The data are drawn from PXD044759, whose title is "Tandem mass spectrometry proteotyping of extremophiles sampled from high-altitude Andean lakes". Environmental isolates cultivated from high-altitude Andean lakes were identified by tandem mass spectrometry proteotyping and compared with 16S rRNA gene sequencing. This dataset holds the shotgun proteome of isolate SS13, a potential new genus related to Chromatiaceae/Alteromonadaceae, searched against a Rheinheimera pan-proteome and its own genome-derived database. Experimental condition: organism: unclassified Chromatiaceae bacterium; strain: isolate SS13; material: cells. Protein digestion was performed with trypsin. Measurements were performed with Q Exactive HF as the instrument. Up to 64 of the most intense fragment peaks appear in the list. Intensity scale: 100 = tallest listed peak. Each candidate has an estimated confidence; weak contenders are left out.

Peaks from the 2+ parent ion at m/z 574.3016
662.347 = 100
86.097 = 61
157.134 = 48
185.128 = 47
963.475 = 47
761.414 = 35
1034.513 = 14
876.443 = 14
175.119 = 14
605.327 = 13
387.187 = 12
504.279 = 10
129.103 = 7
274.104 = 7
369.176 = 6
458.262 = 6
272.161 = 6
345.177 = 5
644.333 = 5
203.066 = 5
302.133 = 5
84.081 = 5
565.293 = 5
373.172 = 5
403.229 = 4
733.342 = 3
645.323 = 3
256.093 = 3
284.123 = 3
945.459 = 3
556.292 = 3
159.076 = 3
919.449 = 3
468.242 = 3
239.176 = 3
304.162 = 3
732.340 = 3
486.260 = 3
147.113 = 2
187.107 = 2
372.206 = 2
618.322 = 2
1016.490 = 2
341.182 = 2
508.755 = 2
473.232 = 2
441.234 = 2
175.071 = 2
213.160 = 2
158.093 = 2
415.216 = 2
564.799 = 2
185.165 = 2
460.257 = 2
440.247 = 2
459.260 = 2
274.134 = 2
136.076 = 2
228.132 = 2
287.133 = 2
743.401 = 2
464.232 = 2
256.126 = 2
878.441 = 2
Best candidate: LASDVGTTVER, probability 99%
Molecular formula: C47H82N14O19 | Precursor error: +0.5 ppm | Matched intensity: 88% | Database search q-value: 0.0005 | Measured neutral mass: 1146.589 Da | Order not fixed by the main ion series: none
Identified fragments:
662.347 = 100 y(6)
86.097 = 61 imm(L/I)
157.134 = 48 a(2)
185.128 = 47 b(2)
963.475 = 47 y(9)
761.414 = 35 y(7)
1034.513 = 14 y(10)
876.443 = 14 y(8)
175.119 = 14 y(1)
605.327 = 13 y(5)
387.187 = 12 b(4)
504.279 = 10 y(4)
129.103 = 7 unknown
274.104 = 7 int ASD
369.176 = 6 b(4)-H2O
458.262 = 6 a(5)
272.161 = 6 b(3)
345.177 = 5 unknown
644.333 = 5 b(7)
203.066 = 5 int SD
302.133 = 5 int SDV
84.081 = 5 unknown
565.293 = 5 p-H2O++
373.172 = 5 int ASDV
403.229 = 4 y(3)
733.342 = 3 unknown
645.323 = 3 y(6)-NH3
256.093 = 3 int ASD-H2O
284.123 = 3 int SDV-H2O
945.459 = 3 y(9)-H2O
556.292 = 3 unknown
159.076 = 3 int AS
919.449 = 3 unknown
468.242 = 3 b(5)-H2O
239.176 = 3 unknown
304.162 = 3 y(2)
732.340 = 3 unknown
486.260 = 3 b(5)
147.113 = 2 unknown
187.107 = 2 unknown
372.206 = 2 y(7)-H2O++
618.322 = 2 unknown
1016.490 = 2 y(10)-H2O
341.182 = 2 unknown
508.755 = 2 y(10)-H2O++
473.232 = 2 y(9)-H2O++
441.234 = 2 unknown
175.071 = 2 int SD-CO
213.160 = 2 unknown
158.093 = 2 y(1)-NH3
415.216 = 2 unknown
564.799 = 2 unknown
185.165 = 2 unknown
460.257 = 2 unknown
440.247 = 2 unknown
459.260 = 2 unknown
274.134 = 2 unknown
136.076 = 2 unknown
228.132 = 2 unknown
287.133 = 2 y(2)-NH3
743.401 = 2 y(7)-H2O
464.232 = 2 unknown
256.126 = 2 unknown
878.441 = 2 unknown